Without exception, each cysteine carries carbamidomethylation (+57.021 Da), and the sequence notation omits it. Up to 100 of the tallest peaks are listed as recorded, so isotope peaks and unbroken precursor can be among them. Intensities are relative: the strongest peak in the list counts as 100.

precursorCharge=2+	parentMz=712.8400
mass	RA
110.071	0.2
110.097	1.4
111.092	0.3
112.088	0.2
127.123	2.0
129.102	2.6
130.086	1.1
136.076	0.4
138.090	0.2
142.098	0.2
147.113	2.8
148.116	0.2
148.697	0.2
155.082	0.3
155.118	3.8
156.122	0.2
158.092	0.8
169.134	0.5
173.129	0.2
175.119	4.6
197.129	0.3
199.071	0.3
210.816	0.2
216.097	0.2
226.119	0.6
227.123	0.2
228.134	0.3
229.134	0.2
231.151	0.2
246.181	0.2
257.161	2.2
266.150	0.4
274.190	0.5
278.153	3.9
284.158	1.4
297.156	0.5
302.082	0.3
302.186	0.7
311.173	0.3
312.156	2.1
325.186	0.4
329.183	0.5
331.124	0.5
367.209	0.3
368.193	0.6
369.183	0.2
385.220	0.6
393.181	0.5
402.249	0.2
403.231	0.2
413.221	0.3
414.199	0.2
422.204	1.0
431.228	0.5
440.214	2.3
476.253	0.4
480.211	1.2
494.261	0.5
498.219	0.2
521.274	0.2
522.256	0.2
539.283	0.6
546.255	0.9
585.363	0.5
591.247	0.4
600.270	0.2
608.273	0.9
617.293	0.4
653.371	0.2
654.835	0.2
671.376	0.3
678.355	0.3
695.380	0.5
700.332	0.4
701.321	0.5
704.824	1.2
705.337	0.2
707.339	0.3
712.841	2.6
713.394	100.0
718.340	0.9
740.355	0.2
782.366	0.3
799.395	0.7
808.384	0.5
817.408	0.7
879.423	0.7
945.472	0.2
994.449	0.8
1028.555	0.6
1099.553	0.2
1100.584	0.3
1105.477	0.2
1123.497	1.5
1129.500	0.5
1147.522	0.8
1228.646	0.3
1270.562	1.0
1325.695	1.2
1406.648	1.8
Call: (+26.02)-KFEDATVQSDMK, probability 0.90
Modified residues: an acetaldehyde adduct on the N-terminus; Calculated mass: 1423.6653 Da; Matched intensity: 23%; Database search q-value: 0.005; Measured neutral mass: 1423.665 Da; Residues whose order the peaks leave open: none
Annotated peaks:
a1: 127.123
y1-H2O: 129.102
y1-NH3: 130.086
y1: 147.113
y1 isotope: 148.116
b1: 155.118
b1 isotope: 156.122
internal QS: 216.097
internal VQ: 228.134
a2: 274.190
y2: 278.153
b2: 302.186
internal TVQ-H2O: 311.173
internal TVQ: 329.183
internal QSD: 331.124
y3: 393.181
a3: 403.231
b3-H2O: 413.221
b3-NH3: 414.199
b3: 431.228
y8++: 440.214
y4: 480.211
b4: 546.255
y5-NH3: 591.247
b5-NH3: 600.270
y5: 608.273
b5: 617.293
b6-H2O: 700.332
y6: 707.339
precursor++: 712.841
b6: 718.340
b7-H2O: 799.395
y7: 808.384
b7: 817.408
y8: 879.423
b8: 945.472
y9: 994.449
y10-H2O: 1105.477
y10: 1123.497
b10: 1147.522
y11: 1270.562

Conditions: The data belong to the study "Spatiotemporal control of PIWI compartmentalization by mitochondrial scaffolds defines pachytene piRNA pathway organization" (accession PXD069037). Material from Mus musculus was analysed. The sample: material: testis; genotype: wild type; time: adult; extract: immunoprecipitate. The proteins underwent trypsin digestion. The mass spectrometer was Q Exactive. The peak lists were processed by MaxQuant, which moves fragments of known charge to their 1+ m/z.